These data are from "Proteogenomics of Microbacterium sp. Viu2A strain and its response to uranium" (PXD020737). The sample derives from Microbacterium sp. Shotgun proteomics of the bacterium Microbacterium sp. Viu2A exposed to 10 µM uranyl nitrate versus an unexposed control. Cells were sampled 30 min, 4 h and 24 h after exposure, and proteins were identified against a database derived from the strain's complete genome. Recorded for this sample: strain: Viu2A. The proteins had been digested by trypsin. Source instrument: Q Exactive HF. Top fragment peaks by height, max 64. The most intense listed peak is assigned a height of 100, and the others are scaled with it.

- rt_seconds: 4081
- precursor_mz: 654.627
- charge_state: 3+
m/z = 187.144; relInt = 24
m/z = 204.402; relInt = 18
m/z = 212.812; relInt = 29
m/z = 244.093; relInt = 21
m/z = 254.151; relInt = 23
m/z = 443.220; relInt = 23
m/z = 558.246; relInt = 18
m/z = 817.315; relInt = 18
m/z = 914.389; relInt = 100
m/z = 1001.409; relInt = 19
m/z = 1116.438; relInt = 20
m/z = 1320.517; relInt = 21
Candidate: LTGADLAGFDSPGSDDHMR
ID confidence: 0.90
Elemental formula: C81H124N24O31S; Theoretical neutral mass: 1960.8585 Da; Intensity explained: 86%; Bond coverage: 7 of 18; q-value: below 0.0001; Source protein: Siderophore-interacting protein (mxcB, A0A4Y4BBF9); Protein positions: 39-57; Neutral mass: 1960.859 Da; Stretches of unproven order: L1-A7, G8-F9, G13-D15, H17-R19
Identified fragments:
- y8+, 914.389
- a2+, 187.144
- b3-H2O+, 254.151
- y3+, 443.220
- GAD internal, 244.093
- y12+, 1320.517
- y10+, 1116.438
- y9+, 1001.409
- y7+, 817.315
- y4+, 558.246